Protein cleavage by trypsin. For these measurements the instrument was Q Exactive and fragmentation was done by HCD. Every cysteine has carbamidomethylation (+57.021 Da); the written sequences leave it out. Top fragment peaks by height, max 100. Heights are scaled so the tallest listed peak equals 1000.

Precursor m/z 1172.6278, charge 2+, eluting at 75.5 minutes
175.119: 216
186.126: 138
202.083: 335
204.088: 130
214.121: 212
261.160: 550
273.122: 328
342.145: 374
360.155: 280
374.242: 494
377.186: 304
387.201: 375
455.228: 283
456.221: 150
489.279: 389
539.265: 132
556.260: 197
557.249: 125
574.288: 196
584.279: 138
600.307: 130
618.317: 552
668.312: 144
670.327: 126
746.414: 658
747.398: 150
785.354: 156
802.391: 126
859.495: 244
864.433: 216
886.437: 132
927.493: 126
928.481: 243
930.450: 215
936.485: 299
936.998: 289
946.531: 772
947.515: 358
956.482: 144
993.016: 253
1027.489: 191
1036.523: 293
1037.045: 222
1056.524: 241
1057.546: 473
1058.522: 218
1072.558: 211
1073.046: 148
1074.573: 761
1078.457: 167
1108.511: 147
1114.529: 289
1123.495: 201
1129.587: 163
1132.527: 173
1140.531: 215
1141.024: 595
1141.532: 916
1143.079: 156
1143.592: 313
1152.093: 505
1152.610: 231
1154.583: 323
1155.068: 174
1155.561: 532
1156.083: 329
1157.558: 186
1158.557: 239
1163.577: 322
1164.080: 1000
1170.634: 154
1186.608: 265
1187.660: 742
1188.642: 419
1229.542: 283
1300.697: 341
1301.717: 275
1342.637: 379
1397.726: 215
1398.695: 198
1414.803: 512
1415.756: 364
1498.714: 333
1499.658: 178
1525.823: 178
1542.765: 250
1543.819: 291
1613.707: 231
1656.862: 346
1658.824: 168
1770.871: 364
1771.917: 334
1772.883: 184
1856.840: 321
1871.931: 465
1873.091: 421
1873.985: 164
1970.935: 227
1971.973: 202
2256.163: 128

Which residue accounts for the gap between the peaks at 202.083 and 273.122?
Observed difference: 71.039. Matching residue: alanine (A). Residue mass: 71.037.

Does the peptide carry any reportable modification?
No, nothing to report.

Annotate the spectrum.
202.08 is b2+ | 261.16 is y2+ | 273.12 is b3+ | 342.15 is b4-H2O+ | 360.16 is b4+ | 374.24 is y3+ | 455.23 is b5-H2O+ | 456.22 is b5-NH3+ | 489.28 is y4+ | 557.25 is b6-NH3+ | 574.29 is b6+ | 600.31 is y5-H2O+ | 618.32 is y5+ | 670.33 is b7-H2O+ | 746.41 is y6+ | 785.35 is b8-NH3+ | 859.50 is y7+ | 927.49 is y16-H2O++ | 928.48 is b17++ | 930.45 is b9+ | 936.49 is y16++ | 946.53 is y8+ | 1057.55 is y9-NH3+ | 1074.57 is y9+ | 1140.53 is b11-NH3+ | 1157.56 is b11+ | 1158.56 is b11+ iso1 | 1164.08 is p-NH3++ | 1170.63 is y10-NH3+ | 1187.66 is y10+ | 1398.70 is b13+ | 1414.80 is y12+ | 1525.82 is y13-NH3+ | 1656.86 is y14+

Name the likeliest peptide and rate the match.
{"SNASLTNNQNLIQSLKEDLNK": "99%"}